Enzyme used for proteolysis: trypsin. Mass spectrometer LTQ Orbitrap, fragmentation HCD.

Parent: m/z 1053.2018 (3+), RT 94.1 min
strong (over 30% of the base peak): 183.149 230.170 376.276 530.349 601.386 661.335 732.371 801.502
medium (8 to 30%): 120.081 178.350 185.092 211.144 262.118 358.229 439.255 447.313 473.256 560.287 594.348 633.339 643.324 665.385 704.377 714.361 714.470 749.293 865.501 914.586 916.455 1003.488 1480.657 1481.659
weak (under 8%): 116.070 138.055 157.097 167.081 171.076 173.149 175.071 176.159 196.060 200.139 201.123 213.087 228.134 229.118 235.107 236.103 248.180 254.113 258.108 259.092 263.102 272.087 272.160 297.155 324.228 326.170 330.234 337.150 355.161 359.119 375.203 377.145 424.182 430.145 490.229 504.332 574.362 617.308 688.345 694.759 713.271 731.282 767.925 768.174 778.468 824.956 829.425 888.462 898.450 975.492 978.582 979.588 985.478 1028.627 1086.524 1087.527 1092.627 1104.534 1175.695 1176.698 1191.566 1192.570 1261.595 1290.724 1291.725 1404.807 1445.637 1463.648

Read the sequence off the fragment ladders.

For the precursor at m/z 1053.2018 in charge state 3+, the neutral mass is 3156.584 Da.

y series, C-terminal residue first, counted from water plus a proton (19.018):
y1 376.276: +357.258 = K(+229.16)
y2 447.313: +71.037 = A
y3 594.348: +147.035 = M(+15.99)
y4 665.385: +71.037 = A
y5 778.468: +113.083 = L/I
y6 865.501: +87.033 = S
y7 978.582: +113.081 = L/I
y8 1092.627: +114.045 = N
From the last y ion to the intact peptide (MH+): 2064.96 = a stretch of undetermined residues

Reading from the N-terminal end, the b series starts at a proton (1.007):
b1 358.229: +357.222 = Q with the terminal +229.16
b2 473.256: +115.027 = D
b3 560.287: +87.031 = S
b4 661.335: +101.048 = T
b5 732.371: +71.036 = A
b6 829.425: +97.054 = P
b7 916.455: +87.030 = S
b8 1003.488: +87.033 = S
b9 1104.534: +101.046 = T
b10 1191.566: +87.032 = S
b ion 1480.657: +289.091 = a gap that may be C(+57.02) + E (this step gives no order)

From b 1480.657, y 1092.627 and the neutral mass: 585.31 = a stretch of undetermined residues

That gives [TMT6plex]-QDSTAPSSTS[gap 289.091][gap 585.31]NLSLAM[Oxidation]AK[TMT6plex]; these steps do not settle the rest. Any L could be I.

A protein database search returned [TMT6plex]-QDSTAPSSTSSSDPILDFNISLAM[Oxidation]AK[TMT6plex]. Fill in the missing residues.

SSD accounts for the 289.091 gap (calc. 289.091).
PILDF accounts for the 585.31 gap (calc. 585.316).
The whole peptide comes to 3156.590 Da, against 3156.584 measured.

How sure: 0.99
Annotation:
- 120.081: imm(F)
- 157.097: int. PS-28
- 167.081: int. PS-18
- 175.071: int. SS
- 183.149: int. PI-28
- 185.092: int. PS
- 200.139: int. NI-28
- 201.123: int. IS
- 211.144: int. PI
- 213.087: int. DP
- 228.134: int. NI
- 229.118: int. LD
- 230.170: whole tag
- 235.107: int. DF-28
- 262.118: int. FN
- 263.102: int. DF
- 272.160: int. SLA
- 324.228: int. PIL
- 326.170: int. DPI
- 330.234: a1
- 358.229: b1
- 375.203: int. FNI
- 376.276: y1
- 377.145: int. DFN
- 439.255: int. DPIL
- 447.313: y2
- 473.256: b2
- 490.229: int. LDFN
- 530.349: y3-64
- 560.287: b3
- 594.348: y3
- 601.386: y4-64
- 633.339: a4
- 643.324: b4-18
- 661.335: b4
- 665.385: y4
- 704.377: a5
- 714.361: b5-18
- 714.470: y5-64
- 732.371: b5
- 778.468: y5
- 801.502: y6-64
- 829.425: b6
- 865.501: y6
- 888.462: a7
- 898.450: b7-18
- 914.586: y7-64
- 916.455: b7
- 975.492: a8
- 978.582: y7
- 979.588: y7 isotope
- 985.478: b8-18
- 1003.488: b8
- 1028.627: y8-64
- 1086.524: b9-18
- 1087.527: b9-18 isotope
- 1092.627: y8
- 1104.534: b9
- 1175.695: y9-64
- 1191.566: b10
- 1192.570: b10 isotope
- 1290.724: y10-64
- 1291.725: y10-64 isotope
- 1480.657: b13
- 1481.659: b13 isotope